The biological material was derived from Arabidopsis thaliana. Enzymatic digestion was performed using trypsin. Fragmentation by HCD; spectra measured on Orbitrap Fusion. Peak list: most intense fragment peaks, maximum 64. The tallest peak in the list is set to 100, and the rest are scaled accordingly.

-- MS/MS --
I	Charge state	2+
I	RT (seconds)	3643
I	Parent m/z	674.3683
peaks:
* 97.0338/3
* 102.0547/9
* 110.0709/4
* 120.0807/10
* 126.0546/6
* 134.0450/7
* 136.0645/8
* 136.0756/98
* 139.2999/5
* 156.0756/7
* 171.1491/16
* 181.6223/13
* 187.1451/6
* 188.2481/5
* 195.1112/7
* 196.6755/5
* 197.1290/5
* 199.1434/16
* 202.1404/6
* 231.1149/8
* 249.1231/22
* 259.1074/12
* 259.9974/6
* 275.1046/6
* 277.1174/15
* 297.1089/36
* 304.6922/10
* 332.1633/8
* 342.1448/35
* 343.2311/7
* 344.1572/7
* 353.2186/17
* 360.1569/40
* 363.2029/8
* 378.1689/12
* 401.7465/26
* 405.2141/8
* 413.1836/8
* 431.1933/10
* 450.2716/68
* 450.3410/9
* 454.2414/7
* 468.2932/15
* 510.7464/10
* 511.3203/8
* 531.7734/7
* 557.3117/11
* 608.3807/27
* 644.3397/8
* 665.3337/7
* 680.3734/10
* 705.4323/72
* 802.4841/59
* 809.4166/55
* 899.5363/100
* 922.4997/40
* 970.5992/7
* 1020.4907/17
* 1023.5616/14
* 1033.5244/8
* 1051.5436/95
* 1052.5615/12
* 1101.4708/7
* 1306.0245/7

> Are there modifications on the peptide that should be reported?
Nope.

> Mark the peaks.
| m/z | ion |
|---|---|
| 343.2311 | y3 |
| 511.3203 | y5 |
| 608.3807 | y6 |
| 304.6922 | y6²⁺ |
| 705.4323 | y7 |
| 353.2186 | y7²⁺ |
| 802.4841 | y8 |
| 401.7465 | y8²⁺ |
| 899.5363 | y9 |
| 450.2716 | y9²⁺ |
| 277.1174 | b2 |
| 378.1689 | b3 |
| 259.1074 | b2-H2O |
| 360.1569 | b3-H2O |
| 431.1933 | b4-H2O |
| 102.0547 | a1 |
| 249.1231 | a2 |
| 195.1112 | int(PP) |
| 197.1290 | int(PV) |
| 363.2029 | int(APPP) |
| 557.3117 | int(PPPPPA) |
| 120.0807 | imm(F) |

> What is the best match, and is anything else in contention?
EFTAPPPPPAPVK, 0.99

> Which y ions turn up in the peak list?
y3, y5, y6, y7, y8 and y9.